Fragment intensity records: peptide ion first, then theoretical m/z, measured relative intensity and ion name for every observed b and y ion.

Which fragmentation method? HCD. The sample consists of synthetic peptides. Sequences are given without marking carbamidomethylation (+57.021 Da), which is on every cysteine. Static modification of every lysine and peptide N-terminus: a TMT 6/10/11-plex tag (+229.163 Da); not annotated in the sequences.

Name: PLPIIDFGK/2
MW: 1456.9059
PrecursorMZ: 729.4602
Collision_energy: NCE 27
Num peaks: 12
327.223 1 b1
376.276 4 y1
433.297 7 y2
440.307 100 b2
509.810 1 y7(2+)
580.366 48 y3
650.444 8 b4
695.393 8 y4
763.528 5 b5
808.477 5 y5
878.555 16 b6
1018.613 25 y7

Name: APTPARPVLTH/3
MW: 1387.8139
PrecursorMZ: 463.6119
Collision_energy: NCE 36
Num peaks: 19
156.077 100 y1
257.124 15 y2
301.207 38 b1
370.208 2 y3
398.260 5 b2
412.253 17 b6(2+)
445.764 4 y8(2+)
460.779 2 b7(2+)
499.308 20 b3
510.314 21 b8(2+)
544.814 3 y10(2+)
566.330 5 y5
566.856 25 b9(2+)
596.361 4 b4
617.379 23 b10(2+)
667.398 4 b5
793.468 1 y7
890.521 9 y8
1088.621 2 y10

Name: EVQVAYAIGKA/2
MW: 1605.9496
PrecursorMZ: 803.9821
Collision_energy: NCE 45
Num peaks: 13
359.213 100 b1
447.313 9 y2
458.281 62 b2
504.334 32 y3
586.340 90 b3
617.418 18 y4
685.408 40 b4
688.456 10 y5
756.445 39 b5
851.519 10 y6
919.509 16 b6
922.556 6 y7
990.546 9 b7

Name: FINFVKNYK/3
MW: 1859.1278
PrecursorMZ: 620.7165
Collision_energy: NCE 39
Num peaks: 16
376.276 52 y1
377.239 100 b1
490.323 41 b2
505.824 25 y4(2+)
539.339 35 y2
555.358 22 y5(2+)
604.366 75 b3
628.892 29 y6(2+)
653.382 54 y3
661.405 19 b7(2+)
685.913 56 y7(2+)
742.456 56 y8(2+)
751.434 36 b4
850.502 27 b5
1010.640 16 y4
1109.708 3 y5

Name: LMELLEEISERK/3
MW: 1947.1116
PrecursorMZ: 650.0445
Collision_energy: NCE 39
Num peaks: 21
266.692 33 y2(2+)
343.254 67 b1
376.276 44 y1
431.271 100 y5(2+)
474.295 22 b2
495.793 67 y6(2+)
560.314 11 y7(2+)
603.337 56 b3
616.856 11 y8(2+)
673.398 33 y9(2+)
716.421 78 b4
737.919 33 y10(2+)
748.451 11 y4
786.929 11 b11(2+)
803.440 78 y11(2+)
829.505 33 b5
958.548 33 b6
990.578 11 y6
1087.591 33 b7
1119.621 11 y7
1232.705 11 y8

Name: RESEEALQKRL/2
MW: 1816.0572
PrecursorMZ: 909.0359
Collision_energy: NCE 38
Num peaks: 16
288.203 8 y2
386.271 51 b1
515.314 17 b2
645.461 9 y3
651.883 5 y9(2+)
731.389 32 b4
765.438 26 b9(2+)
773.519 5 y4
843.489 100 b10(2+)
860.431 34 b5
957.641 42 y6
1086.683 24 y7
1172.611 8 b8
1215.726 7 y8
1302.758 24 y9
1431.800 28 y10

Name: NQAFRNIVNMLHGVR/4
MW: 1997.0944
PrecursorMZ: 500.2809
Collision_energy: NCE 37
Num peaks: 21
175.119 15 y1
234.638 23 y4(2+)
274.187 1 y2
291.180 3 y5(2+)
331.209 28 y3
344.213 2 b1
423.743 2 b5(2+)
463.255 1 y8(2+)
468.268 57 y4
480.764 18 b6(2+)
537.306 28 b7(2+)
543.309 3 b3
581.352 12 y5
586.841 24 b8(2+)
608.668 1 b14(3+)
643.862 100 b9(2+)
709.382 28 b10(2+)
712.392 4 y6
728.404 1 y12(2+)
765.924 7 b11(2+)
826.435 4 y7

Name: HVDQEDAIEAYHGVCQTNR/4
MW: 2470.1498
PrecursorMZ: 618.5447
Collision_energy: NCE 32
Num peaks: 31
175.119 12 y1
291.166 74 b3(2+)
355.195 65 b4(2+)
367.229 50 b1
390.210 5 y3
419.716 38 b5(2+)
466.298 29 b2
477.230 100 b6(2+)
483.230 9 y12(3+)
486.227 47 y8(2+)
512.748 48 b7(2+)
518.268 10 y4
567.759 9 y9(2+)
569.291 7 b8(2+)
581.324 62 b3
603.278 33 y10(2+)
633.812 12 b9(2+)
667.799 92 y11(2+)
669.330 18 b10(2+)
678.299 27 y5
709.383 20 b4
724.341 44 y12(2+)
759.860 50 y13(2+)
777.367 9 y6
817.373 68 y14(2+)
834.389 67 y7
881.894 19 y15(2+)
953.453 13 b6
971.448 27 y8
1024.490 15 b7
1134.511 11 y9

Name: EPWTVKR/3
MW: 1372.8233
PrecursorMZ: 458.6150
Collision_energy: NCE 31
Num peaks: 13
175.119 55 y1
266.692 3 y2(2+)
316.226 5 y3(2+)
359.213 57 b1
366.750 3 y4(2+)
456.266 8 b2
508.316 100 y6(2+)
532.377 1 y2
600.363 46 b6(2+)
642.345 11 b3
732.493 1 y4
743.393 11 b4
1015.625 2 y6

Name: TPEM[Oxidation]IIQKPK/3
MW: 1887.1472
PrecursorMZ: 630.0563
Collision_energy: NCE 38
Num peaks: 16
331.218 82 b1
376.276 16 y1
415.797 10 y3(2+)
473.328 100 y2
479.826 18 y4(2+)
536.368 18 y5(2+)
557.313 12 b3
592.910 11 y6(2+)
666.428 2 y7(2+)
704.349 9 b4
708.420 11 b8(2+)
779.476 18 y9(2+)
817.433 6 b5
830.586 10 y3
958.645 11 y4
1071.729 6 y5

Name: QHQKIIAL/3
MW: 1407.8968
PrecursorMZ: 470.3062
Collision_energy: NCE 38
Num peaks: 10
132.102 11 y1
203.139 11 y2
248.147 18 b2(2+)
312.177 97 b3(2+)
358.229 34 b1
490.806 100 b4(2+)
495.288 58 b2
547.348 29 b5(2+)
603.890 8 b6(2+)
623.346 5 b3

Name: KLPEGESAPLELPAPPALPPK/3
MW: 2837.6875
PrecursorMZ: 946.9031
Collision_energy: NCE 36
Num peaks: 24
285.694 9 y3(2+)
376.276 35 y1
463.807 3 b4(2+)
473.328 10 y2
474.808 52 y7(2+)
556.839 12 b6(2+)
570.381 100 y3
587.428 5 b1
600.355 12 b7(2+)
635.874 43 b8(2+)
683.465 9 y4
684.400 14 b9(2+)
700.512 12 b2
740.942 20 b10(2+)
805.464 75 b11(2+)
851.555 5 y6
862.006 20 b12(2+)
948.608 40 y7
1112.672 4 b6
1116.698 5 y9
1199.704 12 b7
1270.741 24 b8
1609.920 9 b11
1723.004 4 b12